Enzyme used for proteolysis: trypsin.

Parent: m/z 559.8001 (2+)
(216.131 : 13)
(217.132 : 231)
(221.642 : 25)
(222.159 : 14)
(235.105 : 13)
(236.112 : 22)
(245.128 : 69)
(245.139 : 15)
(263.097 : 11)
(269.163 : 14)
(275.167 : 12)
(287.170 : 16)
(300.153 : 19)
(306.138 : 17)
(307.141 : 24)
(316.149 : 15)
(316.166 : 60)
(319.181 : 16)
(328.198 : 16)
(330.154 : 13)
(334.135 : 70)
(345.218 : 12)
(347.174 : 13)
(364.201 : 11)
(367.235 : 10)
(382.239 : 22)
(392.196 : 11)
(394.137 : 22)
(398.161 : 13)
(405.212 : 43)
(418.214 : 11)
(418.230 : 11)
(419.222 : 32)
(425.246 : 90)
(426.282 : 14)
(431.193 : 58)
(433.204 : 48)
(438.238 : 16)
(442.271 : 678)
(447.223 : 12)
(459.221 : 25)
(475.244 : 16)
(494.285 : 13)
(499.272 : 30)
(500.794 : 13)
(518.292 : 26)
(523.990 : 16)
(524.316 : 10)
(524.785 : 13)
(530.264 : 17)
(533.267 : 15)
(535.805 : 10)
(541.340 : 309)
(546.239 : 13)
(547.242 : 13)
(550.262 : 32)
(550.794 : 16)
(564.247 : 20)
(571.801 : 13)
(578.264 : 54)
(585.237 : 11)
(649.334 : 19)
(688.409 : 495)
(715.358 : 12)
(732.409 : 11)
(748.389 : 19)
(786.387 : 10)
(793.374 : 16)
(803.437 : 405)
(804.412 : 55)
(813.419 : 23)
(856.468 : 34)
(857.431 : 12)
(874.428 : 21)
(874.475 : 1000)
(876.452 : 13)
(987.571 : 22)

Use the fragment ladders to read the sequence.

The 2+ precursor at m/z 559.8001 corresponds to a neutral mass of 1117.586 Da.

Starting from water plus a proton (19.018), the y series reads from the C-terminus:
y? 345.218: +326.200 = residues not identified by this step
y? 442.271: +97.053 = P
y? 541.340: +99.069 = V
y? 688.409: +147.069 = F
y? 803.437: +115.028 = D
y? 874.475: +71.038 = A
y? 987.571: +113.096 = L/I
MH+ - last y ion: 131.02 = M

b series, read from the N-terminus, beginning at a proton (1.007):
b2 245.128: +244.121 = possibly F + P, or L/I + M
b3 316.166: +71.038 = A
b4 431.193: +115.027 = D
b5 578.264: +147.071 = F

Sequence with mass gaps: MLADFVP(326.200 Da). Any L could be I.

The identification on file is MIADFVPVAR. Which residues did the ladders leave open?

VAR accounts for the 326.200 gap (calc. 326.207).
The peptide's calculated mass is 1117.595 Da.

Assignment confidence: near certain, 99%
What each peak is:
345.218: y3+
442.271: y4+
541.340: y5+
688.409: y6+
803.437: y7+
874.475: y8+
987.571: y9+
494.285: y9++
245.128: b2+
316.166: b3+
431.193: b4+
578.264: b5+
328.198: y3-NH3+
425.246: y4-NH3+
524.316: y5-NH3+
856.468: y8-H2O+
857.431: y8-NH3+
217.132: a2+
550.262: a5+
550.794: prec-H2O++
300.153: IAD internal
334.135: ADF internal
433.204: ADFV internal
447.223: IADF internal
459.221: DFVP internal